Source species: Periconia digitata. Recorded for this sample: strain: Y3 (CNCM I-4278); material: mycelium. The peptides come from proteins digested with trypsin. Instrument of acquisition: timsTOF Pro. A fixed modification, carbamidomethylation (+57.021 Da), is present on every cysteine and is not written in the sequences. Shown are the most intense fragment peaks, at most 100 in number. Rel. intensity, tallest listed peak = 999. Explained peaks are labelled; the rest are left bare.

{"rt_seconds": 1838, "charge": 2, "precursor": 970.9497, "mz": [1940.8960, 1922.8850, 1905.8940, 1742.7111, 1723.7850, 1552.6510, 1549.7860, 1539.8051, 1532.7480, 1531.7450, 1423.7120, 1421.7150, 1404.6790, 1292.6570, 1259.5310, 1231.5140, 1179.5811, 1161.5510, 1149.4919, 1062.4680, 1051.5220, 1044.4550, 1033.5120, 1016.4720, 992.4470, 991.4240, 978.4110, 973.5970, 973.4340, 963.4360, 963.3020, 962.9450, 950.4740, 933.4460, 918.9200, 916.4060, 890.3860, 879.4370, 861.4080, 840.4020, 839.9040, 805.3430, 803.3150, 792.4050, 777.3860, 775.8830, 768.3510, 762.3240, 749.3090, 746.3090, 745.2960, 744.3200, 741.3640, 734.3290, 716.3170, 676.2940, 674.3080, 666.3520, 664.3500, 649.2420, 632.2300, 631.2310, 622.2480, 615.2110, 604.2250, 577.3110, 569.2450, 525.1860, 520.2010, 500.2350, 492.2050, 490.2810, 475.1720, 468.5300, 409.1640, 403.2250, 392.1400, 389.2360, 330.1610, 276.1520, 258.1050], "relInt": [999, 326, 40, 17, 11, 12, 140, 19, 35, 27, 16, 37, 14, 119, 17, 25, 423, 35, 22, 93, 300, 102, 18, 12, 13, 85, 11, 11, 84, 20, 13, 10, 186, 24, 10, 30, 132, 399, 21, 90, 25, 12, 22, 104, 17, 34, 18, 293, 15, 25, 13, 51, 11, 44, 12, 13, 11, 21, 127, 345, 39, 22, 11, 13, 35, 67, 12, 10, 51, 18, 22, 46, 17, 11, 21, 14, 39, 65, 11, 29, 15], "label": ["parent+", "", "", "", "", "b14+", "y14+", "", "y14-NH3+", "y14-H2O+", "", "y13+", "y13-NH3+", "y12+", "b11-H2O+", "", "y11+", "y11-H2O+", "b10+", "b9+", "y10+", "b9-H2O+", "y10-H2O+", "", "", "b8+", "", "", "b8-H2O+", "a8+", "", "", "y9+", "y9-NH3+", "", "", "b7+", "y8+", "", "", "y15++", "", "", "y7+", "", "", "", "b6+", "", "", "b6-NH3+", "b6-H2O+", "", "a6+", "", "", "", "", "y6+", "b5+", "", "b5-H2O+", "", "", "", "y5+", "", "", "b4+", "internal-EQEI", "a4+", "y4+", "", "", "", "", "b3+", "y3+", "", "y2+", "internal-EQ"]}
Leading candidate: DFEQEIQTASQSSTLEK
Confidence: 99%
Modified residues: none; Elemental formula: C81H129N21O34; Bonds covered: 14 of 16; From protein: Actin (PDIGIT_LOCUS6781, A0A9W4UG78); Location: 222-238; Protein's organism: Periconia digitata